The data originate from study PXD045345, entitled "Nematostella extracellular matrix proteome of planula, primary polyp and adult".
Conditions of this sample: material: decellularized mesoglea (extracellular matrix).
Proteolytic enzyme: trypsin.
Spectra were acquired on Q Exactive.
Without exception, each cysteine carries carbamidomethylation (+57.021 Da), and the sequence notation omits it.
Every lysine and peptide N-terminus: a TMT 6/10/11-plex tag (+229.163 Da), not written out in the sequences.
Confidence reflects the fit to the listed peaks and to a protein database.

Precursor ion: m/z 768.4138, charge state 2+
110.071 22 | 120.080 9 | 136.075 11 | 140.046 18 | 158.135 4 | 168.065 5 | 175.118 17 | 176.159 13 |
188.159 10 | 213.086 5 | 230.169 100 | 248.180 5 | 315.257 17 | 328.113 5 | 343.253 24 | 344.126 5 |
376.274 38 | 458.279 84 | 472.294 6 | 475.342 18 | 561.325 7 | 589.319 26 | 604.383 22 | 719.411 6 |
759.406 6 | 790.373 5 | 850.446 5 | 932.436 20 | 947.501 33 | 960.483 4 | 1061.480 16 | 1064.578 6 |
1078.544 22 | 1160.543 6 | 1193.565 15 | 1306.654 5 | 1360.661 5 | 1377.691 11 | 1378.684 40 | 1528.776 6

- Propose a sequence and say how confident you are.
  IDMPMDEVK
Posterior probability: 0.99

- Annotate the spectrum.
  tag ion 230.169
a1+ 315.257
b1+ 343.253
internal-DMP 344.126
y1+ 376.274
b2+ 458.279
y2+ 475.342
a3+ 561.325
b3+ 589.319
y3+ 604.383
y4+ 719.411
precursor-H2O++ 759.406
y5+ 850.446
b6+ 932.436
y6+ 947.501
b7+ 1061.480
y7+ 1078.544
b8+ 1160.543
y8+ 1193.565

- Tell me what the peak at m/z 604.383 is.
  m/z: 604.383 | Ion: y3+ | Description: the last 3 residues (EVK), charge 1+

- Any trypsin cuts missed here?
  The peptide contains none.

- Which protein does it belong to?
  phosphoinositide 5-phosphatase (NEMVEDRAFT_v1g215928, A7SQQ5), residues 735 to 743 (other genes whose proteins hold it: 1).

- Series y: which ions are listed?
  y1, y2, y3, y4, y5, y6, y7 and y8.